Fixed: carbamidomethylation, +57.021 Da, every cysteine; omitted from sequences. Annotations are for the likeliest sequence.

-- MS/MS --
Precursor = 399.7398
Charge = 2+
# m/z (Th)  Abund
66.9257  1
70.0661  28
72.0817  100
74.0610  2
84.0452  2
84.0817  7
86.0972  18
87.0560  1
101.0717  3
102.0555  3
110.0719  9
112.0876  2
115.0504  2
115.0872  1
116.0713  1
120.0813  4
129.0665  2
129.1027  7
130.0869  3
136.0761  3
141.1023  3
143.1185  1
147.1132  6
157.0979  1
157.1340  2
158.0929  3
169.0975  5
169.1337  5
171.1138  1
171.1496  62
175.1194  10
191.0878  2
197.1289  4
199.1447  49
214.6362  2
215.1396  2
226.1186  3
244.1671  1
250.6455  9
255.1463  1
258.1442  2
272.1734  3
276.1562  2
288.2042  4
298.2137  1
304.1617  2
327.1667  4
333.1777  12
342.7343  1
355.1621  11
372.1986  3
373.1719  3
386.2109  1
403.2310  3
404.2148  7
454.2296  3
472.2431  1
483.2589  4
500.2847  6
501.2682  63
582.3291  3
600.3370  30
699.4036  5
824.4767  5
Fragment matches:
y1 +K 147.1132
y2 +E 276.1562
y3 +G 333.1777
y4 +A 404.2148
y5 +P 501.2682
y6 +V 600.3370
y7 +V 699.4036
b2 +VV 199.1447
b3 +V 298.2137
y1-H2O 129.1027
y1-NH3 130.0869
y2-H2O 258.1442
y5-H2O 483.2589
y6-H2O 582.3291
a2 171.1496
internal AG-CO 101.0717
internal AG 129.0665
internal PA-CO 141.1023
internal PA 169.0975
internal VP-CO 169.1337
internal VP 197.1289
internal PAG 226.1186
internal PAGE 355.1621
P immonium 70.0661
V immonium 72.0817
E-H2O immonium 84.0452
K-NH3 immonium 84.0817
E immonium 102.0555
Plausible peptides:
1) VVVPAGEK (prob. 99%)
Mods: none
Calculated mass: 797.4647 Da
Protein's organism: Streptomyces rimosus
Precursor neutral mass: 797.465 Da
Order not fixed by the main ion series: none

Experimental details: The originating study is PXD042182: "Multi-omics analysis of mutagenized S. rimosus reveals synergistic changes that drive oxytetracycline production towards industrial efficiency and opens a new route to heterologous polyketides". The material is from Streptomyces rimosus subsp. rimosus. Sample details: material: cells. The digesting enzyme was trypsin. Instrument | Q Exactive HF. These are deconvoluted peaks, so an ion of higher charge, the precursor included, can appear at its 1+ m/z.